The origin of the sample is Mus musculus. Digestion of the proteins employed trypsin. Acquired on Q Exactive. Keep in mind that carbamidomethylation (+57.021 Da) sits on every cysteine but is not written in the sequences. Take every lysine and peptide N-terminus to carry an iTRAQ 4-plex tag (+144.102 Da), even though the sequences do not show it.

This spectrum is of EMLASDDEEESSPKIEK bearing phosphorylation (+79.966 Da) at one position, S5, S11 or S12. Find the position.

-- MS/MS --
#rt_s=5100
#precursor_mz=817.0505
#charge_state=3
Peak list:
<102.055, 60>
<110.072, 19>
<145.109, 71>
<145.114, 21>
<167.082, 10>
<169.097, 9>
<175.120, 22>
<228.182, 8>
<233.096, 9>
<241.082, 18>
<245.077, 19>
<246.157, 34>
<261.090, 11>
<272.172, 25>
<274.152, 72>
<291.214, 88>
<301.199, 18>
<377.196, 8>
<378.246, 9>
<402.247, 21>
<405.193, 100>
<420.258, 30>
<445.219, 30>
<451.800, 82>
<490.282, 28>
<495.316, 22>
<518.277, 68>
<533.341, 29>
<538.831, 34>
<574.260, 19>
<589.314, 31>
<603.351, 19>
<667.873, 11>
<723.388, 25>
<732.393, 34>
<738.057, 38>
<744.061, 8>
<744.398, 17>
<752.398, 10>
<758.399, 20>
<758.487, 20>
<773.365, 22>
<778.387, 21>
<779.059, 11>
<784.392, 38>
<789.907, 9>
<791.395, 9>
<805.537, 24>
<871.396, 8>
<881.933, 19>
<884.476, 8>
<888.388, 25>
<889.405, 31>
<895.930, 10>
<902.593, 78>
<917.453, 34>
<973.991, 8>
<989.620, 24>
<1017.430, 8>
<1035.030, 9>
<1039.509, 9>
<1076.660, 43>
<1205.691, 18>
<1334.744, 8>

Position of the modification: S5. Written out: EMLAS[+79.9663]DDEEESSPKIEK. S5 accounts for y(7)++ at 538.831, y(10)++ at 732.393 and y(7) at 1076.660, which S11 cannot do. Putting the modification on S5 matches y(7)++ at 538.831, y(10)++ at 732.393 and y(7) at 1076.660; putting it on S12 does not.

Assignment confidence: confident, 99%
Identified fragments: immonium E 102.055 | cleaved tag 145.109 | DE internal 245.077 | a(1) 246.157 | b(1) 274.152 | y(1) 291.214 | a(2) 377.196 | y(2)-H2O 402.247 | b(2) 405.193 | y(2) 420.258 | y(5)++ 451.800 | a(3) 490.282 | y(6)++ 495.316 | b(3) 518.277 | y(3) 533.341 | y(7)++ 538.831 | b(4) 589.314 | y(8)++ 603.351 | y(9)++ 667.873 | y(10)-H2O++ 723.388 | y(10)++ 732.393 | b(6)-H3PO4 773.365 | prec-H3PO4+++ 784.392 | y(11)++ 789.907 | y(4) 805.537 | y(13)-H3PO4++ 881.933 | b(7)-H3PO4 888.388 | y(5) 902.593 | y(14)-H3PO4++ 917.453 | y(15)-H3PO4++ 973.991 | y(6) 989.620 | b(8)-H3PO4 1017.430 | y(16)-H3PO4++ 1039.509 | y(7) 1076.660 | y(8) 1205.691 | y(9) 1334.744